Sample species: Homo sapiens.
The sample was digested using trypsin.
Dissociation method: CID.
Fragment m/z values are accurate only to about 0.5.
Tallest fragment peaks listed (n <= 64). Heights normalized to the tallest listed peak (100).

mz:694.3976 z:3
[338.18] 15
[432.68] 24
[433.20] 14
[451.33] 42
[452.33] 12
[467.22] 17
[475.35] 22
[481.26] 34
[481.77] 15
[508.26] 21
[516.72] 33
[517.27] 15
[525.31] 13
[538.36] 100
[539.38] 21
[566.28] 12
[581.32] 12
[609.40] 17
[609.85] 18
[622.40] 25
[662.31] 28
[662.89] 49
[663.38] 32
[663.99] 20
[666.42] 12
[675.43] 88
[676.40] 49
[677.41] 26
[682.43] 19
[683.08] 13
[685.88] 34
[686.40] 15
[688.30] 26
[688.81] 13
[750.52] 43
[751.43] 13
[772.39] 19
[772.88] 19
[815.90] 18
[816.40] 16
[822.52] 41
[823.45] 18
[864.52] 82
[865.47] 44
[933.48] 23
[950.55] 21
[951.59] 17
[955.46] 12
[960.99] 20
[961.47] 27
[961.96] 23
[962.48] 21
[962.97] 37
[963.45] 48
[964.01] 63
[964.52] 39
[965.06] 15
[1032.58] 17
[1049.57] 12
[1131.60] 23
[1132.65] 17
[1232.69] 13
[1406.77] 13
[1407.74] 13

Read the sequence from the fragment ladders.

Neutral mass 2080.171 Da (precursor m/z 694.3976, 3+).

y-ion ladder, read starting at the C-terminus, from H2O plus a proton (19.018):
y1 451.33: +432.31 = K(+304.21)
y2 538.36: +87.03 = S
y3 675.43: +137.07 = H
y4 822.52: +147.09 = F
y5 950.55: +128.03 = Q
y6 1049.57: +99.02 = V
From the last y ion up to MH+: 1031.61 = a stretch of undetermined residues

The b series is read from the N-terminus and starts from a proton (1.007):
b2 475.35: +474.34 = possibly A + V, or G + L/I, after taking off the terminal +304.21 (order not shown)
b3 622.40: +147.05 = F
b4 750.52: +128.12 = Q
b5 864.52: +114.00 = N
b6 961.47: +96.95 = P
b7 1032.58: +71.11 = A
b8 1131.60: +99.02 = V
b10 1406.77: +275.17 = possibly C(+57.02) + D, or F + Q, or M(+15.99) + Q (order not shown)
Delta mass, final b ion to full peptide (MH+ minus water): 656.40 = a stretch of undetermined residues

So far the sequence reads <474.34>FQNPAVQFHSK[+304.2071], with masses in place of the unread parts.

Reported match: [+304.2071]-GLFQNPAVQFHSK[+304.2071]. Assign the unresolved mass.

[+304.2071]-GL weighs 474.313, for the gap of 474.34.
The whole peptide comes to 2080.171 Da, against 2080.171 measured.

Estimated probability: 99%
Peak identities: 451.33: y1; 538.36: y2; 675.43: y3; 338.18: y3++; 822.52: y4; 950.55: y5; 1049.57: y6; 525.31: y6++; 609.85: y8++; 666.42: y9++; 475.35: b2; 622.40: b3; 750.52: b4; 864.52: b5; 961.47: b6; 481.26: b6++; 1032.58: b7; 516.72: b7++; 1131.60: b8; 566.28: b8++; 1406.77: b10; 772.39: b11++; 815.90: b12++; 933.48: y5-NH3; 452.33: y1 M+1; 539.38: y2 M+1; 676.40: y3 M+1; 751.43: b4 M+1; 823.45: y4 M+1; 865.47: b5 M+1; 1132.65: b8 M+1; 1407.74: b10 M+1